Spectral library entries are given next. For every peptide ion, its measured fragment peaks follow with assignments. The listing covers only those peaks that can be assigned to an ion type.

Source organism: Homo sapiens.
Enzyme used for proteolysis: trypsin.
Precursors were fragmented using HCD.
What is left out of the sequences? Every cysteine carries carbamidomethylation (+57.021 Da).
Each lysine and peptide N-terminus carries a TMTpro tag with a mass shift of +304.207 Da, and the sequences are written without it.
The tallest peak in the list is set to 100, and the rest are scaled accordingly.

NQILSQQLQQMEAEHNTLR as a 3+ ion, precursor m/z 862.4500
110.07 = 25 (imm(H))
175.12 = 15 (y1)
216.10 = 20 (internal-SQ)
257.12 = 10 (internal-QQ)
344.16 = 12 (internal-SQQ)
419.26 = 12 (b1)
486.27 = 10 (y4-NH3)
503.29 = 17 (y4)
519.32 = 9 (a2)
547.32 = 100 (b2)
606.28 = 15 (y10-NH3(2+))
632.40 = 24 (a3)
640.35 = 27 (y5)
660.40 = 96 (b3)
769.40 = 15 (y6)
773.48 = 72 (b4)
840.43 = 32 (y7)
860.51 = 14 (b5)
952.46 = 11 (y8-NH3)
969.47 = 25 (y8)
988.58 = 25 (b6)
1100.52 = 23 (y9)
1101.52 = 27 (y9 iso1)
1116.64 = 15 (b7)
1117.63 = 18 (b7 iso1)
1211.55 = 12 (y10-NH3)
1228.57 = 29 (y10)
1229.58 = 29 (y10 iso1)
1339.61 = 17 (y11-NH3)
1356.63 = 23 (y11)
1357.63 = 34 (y11 iso1)
1469.71 = 11 (y12)
1470.72 = 19 (y12 iso1)
Confidence: very strong, 99%

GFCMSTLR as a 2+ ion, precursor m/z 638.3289
112.09 = 11 (imm(R-NH3))
120.08 = 7 (imm(F))
158.09 = 18 (y1-NH3)
175.12 = 100 (y1)
271.18 = 15 (y2-NH3)
288.20 = 13 (y2)
305.22 = 7 (cleaved tag)
362.24 = 11 (b1)
389.25 = 7 (y3)
476.28 = 10 (y4)
481.31 = 6 (a2)
509.30 = 20 (b2)
607.32 = 10 (y5)
641.34 = 7 (a3)
669.33 = 43 (b3)
767.35 = 9 (y6)
772.38 = 7 (a4)
800.38 = 16 (b4)
869.40 = 7 (b5-H2O)
887.41 = 19 (b5)
914.42 = 7 (y7)
970.44 = 16 (b6-H2O)
988.45 = 15 (b6)
Confidence: very strong, 99%

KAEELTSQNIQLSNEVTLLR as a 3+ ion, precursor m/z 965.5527
175.12 = 46 (y1)
216.10 = 9 (internal-SQ)
288.20 = 8 (y2)
305.22 = 15 (cleaved tag)
369.26 = 10 (b1(2+))
401.29 = 11 (y3)
469.30 = 22 (b3(2+))
502.33 = 19 (y4)
533.82 = 58 (b4(2+))
590.37 = 48 (b5(2+))
601.40 = 28 (y5)
631.89 = 10 (b6-H2O(2+))
640.89 = 49 (b6(2+))
675.40 = 21 (b7-H2O(2+))
684.41 = 31 (b7(2+))
730.44 = 14 (y6)
737.52 = 8 (b1)
739.43 = 31 (b8-H2O(2+))
748.43 = 43 (b8(2+))
796.45 = 9 (b9-H2O(2+))
796.94 = 12 (b9-NH3(2+))
805.46 = 100 (b9(2+))
844.49 = 23 (y7)
862.00 = 38 (b10(2+))
917.52 = 9 (b11-NH3(2+))
926.03 = 18 (b11(2+))
931.52 = 76 (y8)
959.88 = 13 (precursor-NH3(3+))
1044.60 = 74 (y9)
1066.64 = 14 (b4)
1154.64 = 11 (y10-H2O)
1155.64 = 23 (y10-NH3)
1172.66 = 88 (y10)
1179.72 = 10 (b5)
1280.78 = 8 (b6)
1285.74 = 33 (y11)
1295.72 = 21 (b18-NH3(2+))
1399.79 = 34 (y12)
1527.85 = 13 (y13)
1614.87 = 24 (y14)
1715.92 = 17 (y15)
Confidence: very strong, 99%

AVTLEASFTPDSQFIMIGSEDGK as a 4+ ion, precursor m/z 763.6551
120.08 = 100 (imm(F))
213.08 = 8 (internal-PD)
216.10 = 7 (internal-SQ)
305.21 = 26 (cleaved tag)
376.25 = 10 (b1)
428.17 = 10 (internal-PDSQ)
451.32 = 81 (y1)
475.32 = 13 (b2)
508.34 = 23 (y2)
548.37 = 40 (a3)
558.35 = 11 (b3-H2O)
576.36 = 26 (b3)
623.36 = 25 (y3)
689.45 = 26 (b4)
818.49 = 24 (b5)
839.43 = 8 (y5)
889.53 = 12 (b6)
896.46 = 25 (y6)
958.54 = 16 (b7-H2O)
976.55 = 9 (b7)
1009.54 = 7 (y7)
1224.67 = 8 (b9)
Confidence: very strong, 99%